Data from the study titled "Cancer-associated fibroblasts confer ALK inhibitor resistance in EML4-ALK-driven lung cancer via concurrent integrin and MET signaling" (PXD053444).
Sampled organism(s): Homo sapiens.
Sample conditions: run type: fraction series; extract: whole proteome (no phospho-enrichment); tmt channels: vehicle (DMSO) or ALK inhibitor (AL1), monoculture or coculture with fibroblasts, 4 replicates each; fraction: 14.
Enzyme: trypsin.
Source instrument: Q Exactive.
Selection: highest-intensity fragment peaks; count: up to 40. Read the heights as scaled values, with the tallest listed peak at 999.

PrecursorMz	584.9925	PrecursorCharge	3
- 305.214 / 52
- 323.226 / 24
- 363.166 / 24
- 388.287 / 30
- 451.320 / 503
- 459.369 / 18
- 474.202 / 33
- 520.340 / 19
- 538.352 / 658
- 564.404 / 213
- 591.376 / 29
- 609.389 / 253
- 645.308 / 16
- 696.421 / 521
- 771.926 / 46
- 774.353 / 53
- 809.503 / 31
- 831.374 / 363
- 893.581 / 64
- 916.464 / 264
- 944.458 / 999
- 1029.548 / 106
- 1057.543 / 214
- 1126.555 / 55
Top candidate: NSRWTEGLISASK[+304.2071]
Confidence: very strong, 99%
Mods: a TMTpro tag on K13
Chemical formula: C70[13C]7H126N20[15N]2O24
Theoretical neutral mass: 1751.9491 Da
Error: +3.8 ppm
Explained peaks: cleaved tag at 305.214; y1 at 451.320; WTEG internal at 474.202; y2-H2O at 520.340; y2 at 538.352; y3-H2O at 591.376; y3 at 609.389; b5 at 645.308; y4 at 696.421; b6 at 774.353; y5 at 809.503; b7 at 831.374; a8 at 916.464; b8 at 944.458; a9 at 1029.548; b9 at 1057.543; b10-H2O at 1126.555